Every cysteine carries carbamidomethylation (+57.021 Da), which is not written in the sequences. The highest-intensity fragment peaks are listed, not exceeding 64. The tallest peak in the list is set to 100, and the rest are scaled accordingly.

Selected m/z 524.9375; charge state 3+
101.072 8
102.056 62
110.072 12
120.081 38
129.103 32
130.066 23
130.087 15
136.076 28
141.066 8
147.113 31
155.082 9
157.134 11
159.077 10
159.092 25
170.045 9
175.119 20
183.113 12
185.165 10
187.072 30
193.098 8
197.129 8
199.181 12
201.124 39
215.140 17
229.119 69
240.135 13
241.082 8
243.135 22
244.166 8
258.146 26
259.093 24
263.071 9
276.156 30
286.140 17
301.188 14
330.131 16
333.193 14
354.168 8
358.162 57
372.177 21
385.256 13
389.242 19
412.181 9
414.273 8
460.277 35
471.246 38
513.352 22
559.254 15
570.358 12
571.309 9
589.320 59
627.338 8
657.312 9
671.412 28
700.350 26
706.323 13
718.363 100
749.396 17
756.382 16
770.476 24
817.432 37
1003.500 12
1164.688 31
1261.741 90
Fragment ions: Imm-E = 102.056; y1-H2O = 129.103; y1-NH3 = 130.087; y1 = 147.113; int(GE-CO) = 159.077; int(GE) = 187.072; a2 = 201.124; int(EL-CO) = 215.140; b2 = 229.119; int(EE-H2O) = 241.082; int(EL) = 243.135; y2-H2O = 258.146; int(EE) = 259.093; y2 = 276.156; int(VGE) = 286.140; int(EEA) = 330.131; int(EEL-H2O) = 354.168; b3 = 358.162; int(EEL) = 372.177; y3 = 389.242; y4 = 460.277; b4 = 471.246; y5-H2O = 571.309; y5 = 589.320; b6 = 627.338; y6-H2O = 700.350; y6 = 718.363; b7 = 756.382; y7 = 817.432; y9 = 1003.500
First choice: VEELVGEVEEALEK
Probability: 99%
Modified residues: none
Chemical formula: C68H113N15O27
Mass error: -1.5 ppm
Matched intensity: 60%
Cleavages seen: 12 of 13
Protein: t-SNARE coiled-coil homology domain-containing protein (Tb08.29O4.570, Q57VM3)
Residues: 5-18
Precursor neutral mass: 1571.791 Da
Order not shown by the fragments: V1-E2

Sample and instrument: Sampled organism(s): Trypanosoma brucei. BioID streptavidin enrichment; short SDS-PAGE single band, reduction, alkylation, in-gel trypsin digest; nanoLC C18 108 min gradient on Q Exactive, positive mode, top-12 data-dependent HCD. Sample details: material: cells; time: bloodstream form. The peptides come from proteins digested with trypsin. What were the spectra measured on? Q Exactive. Fragment m/z values are singly charged equivalents where a charge could be assigned, and as recorded otherwise.